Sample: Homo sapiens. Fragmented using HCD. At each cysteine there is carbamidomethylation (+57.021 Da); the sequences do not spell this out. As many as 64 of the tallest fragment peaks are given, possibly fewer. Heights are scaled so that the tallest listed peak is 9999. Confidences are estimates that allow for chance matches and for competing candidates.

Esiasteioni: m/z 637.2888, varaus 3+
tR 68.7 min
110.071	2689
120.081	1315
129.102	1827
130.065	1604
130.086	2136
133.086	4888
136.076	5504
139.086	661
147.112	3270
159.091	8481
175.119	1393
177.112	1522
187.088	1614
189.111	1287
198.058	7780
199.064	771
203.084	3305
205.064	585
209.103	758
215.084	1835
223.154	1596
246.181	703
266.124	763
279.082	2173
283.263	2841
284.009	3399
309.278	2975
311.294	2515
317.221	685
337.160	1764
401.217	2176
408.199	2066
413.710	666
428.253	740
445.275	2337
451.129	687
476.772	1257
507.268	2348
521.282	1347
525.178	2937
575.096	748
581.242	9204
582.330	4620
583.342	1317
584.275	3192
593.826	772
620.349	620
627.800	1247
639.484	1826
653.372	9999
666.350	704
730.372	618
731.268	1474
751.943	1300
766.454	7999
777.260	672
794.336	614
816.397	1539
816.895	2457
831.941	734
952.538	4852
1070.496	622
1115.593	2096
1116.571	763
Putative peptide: M(+15.99)MGDEGSAYWIAHQAVK
Estimated probability: 60%
Close rivals: MM(+15.99)GDEGSAYWIAHQAVK (40%)
Protein: N-acetyl-D-glucosamine kinase (NAGK, Q9UJ70) | Location: 149-165 | Organism: Homo sapiens | Precursor neutral mass: 1908.845 Da
What each peak is (top candidate):
147.112: y1 +K
246.181: y2 +V
317.221: y3 +A
445.275: y4 +Q
582.330: y5 +H
653.372: y6 +A
766.454: y7 +I
952.538: y8 +W
476.772: y8 2+
1115.593: y9 +Y
593.826: y10 2+ +A
730.372: y13 2+ +EGS
816.397: y15 2+ +GD
279.082: b2 +M(+15.99)M
451.129: b4 +GD
129.102: y1-H2O
130.086: y1-NH3
428.253: y4-NH3
215.084: b2-CH4SO
731.268: b8-CH4SO
777.260: b8-H2O
209.103: int. AH
266.124: int. HQ
337.160: int. AHQ
408.199: int. AHQA
110.071: immonium H
136.076: immonium Y
159.091: immonium W
816.895: y15 2+ M+1